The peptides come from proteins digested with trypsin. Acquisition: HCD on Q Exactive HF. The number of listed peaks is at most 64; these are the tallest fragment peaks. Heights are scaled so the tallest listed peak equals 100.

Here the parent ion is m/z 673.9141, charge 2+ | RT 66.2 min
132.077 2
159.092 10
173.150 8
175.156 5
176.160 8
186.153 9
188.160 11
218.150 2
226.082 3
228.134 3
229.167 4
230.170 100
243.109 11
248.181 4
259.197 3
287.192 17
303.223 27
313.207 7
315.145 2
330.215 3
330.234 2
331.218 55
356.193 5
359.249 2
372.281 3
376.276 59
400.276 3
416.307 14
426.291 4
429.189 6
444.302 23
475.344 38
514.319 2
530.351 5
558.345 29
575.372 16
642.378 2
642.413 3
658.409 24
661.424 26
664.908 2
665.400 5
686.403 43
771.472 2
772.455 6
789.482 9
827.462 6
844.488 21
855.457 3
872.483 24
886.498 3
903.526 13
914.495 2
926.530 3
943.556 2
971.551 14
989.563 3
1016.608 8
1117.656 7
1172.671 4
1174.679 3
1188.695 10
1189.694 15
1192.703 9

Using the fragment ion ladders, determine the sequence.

The precursor ion at m/z 673.9141 carries charge 2+, so its neutral mass is 1345.814 Da.

Stepping through the y ions from the C-terminus, beginning from water plus a proton (19.018):
y1 376.276: +357.258 = K(+229.16)
y2 475.344: +99.068 = V
y3 661.424: +186.080 = W
y4 789.482: +128.058 = Q
y5 903.526: +114.044 = N
y6 1016.608: +113.082 = L/I
From the end of the y ladder to the whole peptide (MH+): 330.21 = T with the terminal +229.16

With a proton (1.007) as the starting point, the b ladder from the N-terminus reads:
b1 331.218: +330.211 = T with the terminal +229.16
b2 444.302: +113.084 = L/I
b3 558.345: +114.043 = N
b4 686.403: +128.058 = Q
b5 872.483: +186.080 = W
b6 971.551: +99.068 = V
End of the b ladder to MH+ - H2O: 357.26 = K(+229.16)

The peptide comes out as [+229.1629]-TINQWVK[+229.1629], calculated mass 1345.812 Da. Caveat: nothing in these steps tells L from I.

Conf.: 0.99
Annotated peaks: y1+ at 376.276; y2+ at 475.344; y3+ at 661.424; y4+ at 789.482; y5+ at 903.526; y6+ at 1016.608; b1+ at 331.218; b2+ at 444.302; b3+ at 558.345; b4+ at 686.403; b5+ at 872.483; b6+ at 971.551; y1-NH3+ at 359.249; y4-H2O+ at 771.472; y4-NH3+ at 772.455; y5-NH3+ at 886.498; b2-H2O+ at 426.291; b5-NH3+ at 855.457; a1+ at 303.223; a2+ at 416.307; a3+ at 530.351; a4+ at 658.409; a5+ at 844.488; a6+ at 943.556; precursor-H2O++ at 664.908; precursor-NH3++ at 665.400; internal IN at 228.134; internal NQ at 243.109; internal QW at 315.145; internal INQ at 356.193; internal NQW at 429.189; imm(W) at 159.092; cleaved tag at 230.170